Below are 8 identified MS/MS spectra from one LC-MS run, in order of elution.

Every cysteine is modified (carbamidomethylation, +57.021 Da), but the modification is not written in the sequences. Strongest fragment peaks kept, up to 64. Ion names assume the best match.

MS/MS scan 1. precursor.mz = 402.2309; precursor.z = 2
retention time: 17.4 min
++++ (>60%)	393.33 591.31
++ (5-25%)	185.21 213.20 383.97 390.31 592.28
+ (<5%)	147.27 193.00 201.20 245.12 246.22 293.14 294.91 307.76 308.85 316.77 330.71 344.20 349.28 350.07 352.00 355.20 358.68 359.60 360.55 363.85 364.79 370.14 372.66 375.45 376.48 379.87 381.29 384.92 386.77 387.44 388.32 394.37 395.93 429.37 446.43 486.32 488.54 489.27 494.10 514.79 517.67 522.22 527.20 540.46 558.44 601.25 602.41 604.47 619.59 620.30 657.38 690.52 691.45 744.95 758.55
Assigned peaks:
246.22 y2 +VK
591.31 y5 +TDE
690.52 y6 +V
213.20 b2 +IV
558.44 b5 +TDE
185.21 a2
393.33 parent-H2O++
592.28 y5 isotope
691.45 y6 isotope
Proposed sequence: IVTDEVK
Confidence in the match: very likely
Modifications: none
Bond coverage: 3 of 6
From protein: Mitochondrial import inner membrane translocase subunit TIM50 (Tb09.160.4480, Q38EV9)
Protein positions: 211-217

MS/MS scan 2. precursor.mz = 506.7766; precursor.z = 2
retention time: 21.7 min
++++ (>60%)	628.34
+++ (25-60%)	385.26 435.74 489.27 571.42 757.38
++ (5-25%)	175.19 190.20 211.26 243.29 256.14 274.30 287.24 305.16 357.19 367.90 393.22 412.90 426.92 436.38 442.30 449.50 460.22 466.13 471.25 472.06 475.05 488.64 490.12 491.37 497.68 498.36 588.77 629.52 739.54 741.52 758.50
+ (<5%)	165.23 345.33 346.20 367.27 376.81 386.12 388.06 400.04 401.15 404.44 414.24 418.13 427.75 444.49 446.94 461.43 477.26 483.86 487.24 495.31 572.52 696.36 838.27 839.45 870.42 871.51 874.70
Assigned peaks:
175.19 y1 +R
274.30 y2 +V
345.33 y3 +A
571.42 y5 +PE
628.34 y6 +G
757.38 y7 +E
435.74 y8++ +L
385.26 b4
442.30 b5 +G
739.54 b8 +PEA
367.27 b4-H2O
357.19 a4
497.68 parent-H2O++
386.12 b4 isotope
572.52 y5 isotope
629.52 y6 isotope
758.50 y7 isotope
Proposed sequence: AALEGPEAVR
Confidence in the match: near certain
Modifications: none
Bond coverage: 7 of 9
From protein: Isopentenyl-diphosphate delta-isomerase, putative (Tb09.211.0700, Q38E87)
Protein positions: 311-320

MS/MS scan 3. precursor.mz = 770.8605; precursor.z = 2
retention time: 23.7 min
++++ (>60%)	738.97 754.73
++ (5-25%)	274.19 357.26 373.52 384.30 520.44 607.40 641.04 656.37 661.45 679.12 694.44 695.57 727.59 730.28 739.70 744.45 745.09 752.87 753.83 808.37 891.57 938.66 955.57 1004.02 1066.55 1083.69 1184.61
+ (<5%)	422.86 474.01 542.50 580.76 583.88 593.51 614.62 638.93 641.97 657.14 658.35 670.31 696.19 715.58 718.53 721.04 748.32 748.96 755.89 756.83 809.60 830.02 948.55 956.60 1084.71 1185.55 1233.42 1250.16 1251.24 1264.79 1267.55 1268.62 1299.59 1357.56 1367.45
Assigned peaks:
274.19 y2 +VR
520.44 y4 +FV
607.40 y5 +S
694.44 y6 +S
808.37 y7 +N
955.57 y8 +M(ox)
1083.69 y9 +Q
542.50 y9++
1184.61 y10 +T
1299.59 y11 +D
727.59 y13++ +PG
357.26 b4
1267.55 b12
1066.55 y9-NH3
695.57 y6 isotope
956.60 y8 isotope
1084.71 y9 isotope
1185.55 y10 isotope
1268.62 b12 isotope
Proposed sequence: SPGDTQM(ox)NSSFVVR
Confidence in the match: near certain
Modifications: oxidation on M7
Bond coverage: 10 of 13
From protein: RRM domain-containing protein (Tb11.02.4460, Q385A8)
Protein positions: 171-184

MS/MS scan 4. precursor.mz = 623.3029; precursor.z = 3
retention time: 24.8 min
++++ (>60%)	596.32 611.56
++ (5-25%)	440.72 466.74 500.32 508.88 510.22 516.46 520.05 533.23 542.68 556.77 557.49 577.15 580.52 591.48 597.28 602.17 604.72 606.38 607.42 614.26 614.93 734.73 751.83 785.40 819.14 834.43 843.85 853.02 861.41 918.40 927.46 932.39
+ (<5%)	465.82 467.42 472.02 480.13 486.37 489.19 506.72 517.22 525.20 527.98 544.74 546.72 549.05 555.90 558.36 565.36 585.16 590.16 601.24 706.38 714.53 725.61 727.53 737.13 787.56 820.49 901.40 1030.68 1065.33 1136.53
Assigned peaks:
486.37 y4
785.40 y7 +AVE
932.39 y8 +M(ox)
466.74 y8++
516.46 y9++ +V
601.24 y11++ +GI
734.73 y13++ +HE
834.43 y15++ +AE
556.77 y15+++
580.52 y16+++ +A
918.40 b9-H2O
533.23 b10-H2O++ or y14+++
Proposed sequence: EAAEHEGIVM(ox)AVEHTTK
Confidence in the match: near certain
Modifications: oxidation on M10
Bond coverage: 8 of 16

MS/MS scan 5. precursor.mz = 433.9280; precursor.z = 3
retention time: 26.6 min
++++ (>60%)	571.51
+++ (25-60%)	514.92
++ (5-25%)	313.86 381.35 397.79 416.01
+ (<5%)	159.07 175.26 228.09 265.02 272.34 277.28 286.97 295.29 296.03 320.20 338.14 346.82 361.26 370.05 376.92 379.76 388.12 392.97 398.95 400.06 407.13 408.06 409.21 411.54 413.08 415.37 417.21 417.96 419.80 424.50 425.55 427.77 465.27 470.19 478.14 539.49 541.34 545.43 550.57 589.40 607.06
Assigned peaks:
465.27 y9++
514.92 y10++ +V
571.51 y11++ +I
381.35 y11+++
159.07 b2 +SA
Proposed sequence: SAIVDAAQVVAKK
Confidence in the match: very likely
Modifications: none
Bond coverage: 3 of 12
From protein: Arginine N-methyltransferase, putative (Tb10.70.3860, Q38BP3)
Protein positions: 173-185

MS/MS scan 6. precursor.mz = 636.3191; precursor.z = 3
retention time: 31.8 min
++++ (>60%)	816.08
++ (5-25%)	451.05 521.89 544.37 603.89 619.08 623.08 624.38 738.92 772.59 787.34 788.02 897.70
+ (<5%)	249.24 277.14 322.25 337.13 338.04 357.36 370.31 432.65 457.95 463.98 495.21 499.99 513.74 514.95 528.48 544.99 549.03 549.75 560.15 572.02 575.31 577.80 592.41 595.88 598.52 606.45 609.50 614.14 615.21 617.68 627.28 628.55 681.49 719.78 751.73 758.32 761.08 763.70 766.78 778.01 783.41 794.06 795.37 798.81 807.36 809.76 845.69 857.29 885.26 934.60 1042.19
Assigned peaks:
521.89 y9++
681.49 y12++ +VGY
738.92 y13++ +D
787.34 y14++ +P
816.08 y15++ +G
897.70 y16++ +Y
277.14 b2 +IY
627.28 b6-H2O
249.24 a2
Proposed sequence: IYGPDVGYPNHESIFAK
Confidence in the match: very likely
Modifications: none
Bond coverage: 6 of 16
From protein: aspartate transaminase (Tb11.02.2740, Q385Q9)
Protein positions: 113-129

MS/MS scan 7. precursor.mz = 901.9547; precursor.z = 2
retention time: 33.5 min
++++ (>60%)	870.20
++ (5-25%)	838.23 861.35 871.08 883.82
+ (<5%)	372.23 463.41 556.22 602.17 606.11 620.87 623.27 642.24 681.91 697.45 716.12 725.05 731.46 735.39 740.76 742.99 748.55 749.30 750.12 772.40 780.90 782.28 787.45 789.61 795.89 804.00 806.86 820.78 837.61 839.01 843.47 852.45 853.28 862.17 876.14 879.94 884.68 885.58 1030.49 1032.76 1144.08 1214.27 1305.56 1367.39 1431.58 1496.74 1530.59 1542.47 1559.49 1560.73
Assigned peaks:
623.27 y5
1030.49 y8 +FLM(ox)
852.45 y14++
843.47 y14-H2O++
Proposed sequence: VPSTLM(ox)QFLM(ox)HNQPK
Confidence in the match: very likely
Modifications: oxidation on M6 and oxidation on M10
Bond coverage: 3 of 14
From protein: fructose-bisphosphatase (Tb09.211.0540, Q38EA4)
Protein positions: 7-21

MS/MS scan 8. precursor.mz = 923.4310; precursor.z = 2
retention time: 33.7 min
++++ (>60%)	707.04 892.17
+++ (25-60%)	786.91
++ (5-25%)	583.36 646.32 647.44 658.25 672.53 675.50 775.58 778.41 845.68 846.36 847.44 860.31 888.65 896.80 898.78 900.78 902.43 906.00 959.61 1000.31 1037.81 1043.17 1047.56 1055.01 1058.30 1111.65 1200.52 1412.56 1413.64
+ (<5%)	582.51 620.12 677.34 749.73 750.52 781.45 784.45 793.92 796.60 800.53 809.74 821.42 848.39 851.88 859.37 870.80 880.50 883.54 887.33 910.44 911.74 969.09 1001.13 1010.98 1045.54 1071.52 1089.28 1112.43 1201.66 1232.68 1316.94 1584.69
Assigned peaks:
646.32 y5
775.58 y6 +E
846.36 y7 +A
959.61 y8 +L
1412.56 y12
707.04 y12++
786.91 y13++ +C
887.33 b7
1000.31 b8 +L
1071.52 b9 +A
1200.52 b10 +E
859.37 a7
647.44 y5 isotope
847.44 y7 isotope
1001.13 b8 isotope
1413.64 y12 isotope
Proposed sequence: SWCPPCVLAEPM(ox)VQR
Confidence in the match: near certain
Modifications: oxidation on M12
Bond coverage: 6 of 14
From protein: acireductone dioxygenase (Fe(2+)-requiring) (Tb11.55.0024, Q386Z8)
Protein positions: 242-256

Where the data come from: Organism of origin: Trypanosoma brucei. Cell lysate passed over TbUMSBP2 affinity column; high-salt eluates separated by SDS-PAGE, bands excised and trypsin-digested; peptides analysed by LC-MS/MS on LTQ Orbitrap. Recorded for this sample: material: cell lysate; treatment: affinity pull-down with TbUMSBP2 bait; extract: high-salt eluate, SDS-PAGE gel band, tryptic digest. Cleaved with trypsin. Data were collected with CID fragmentation on LTQ Orbitrap. Low-resolution MS/MS; allow 0.5 m/z on fragment masses.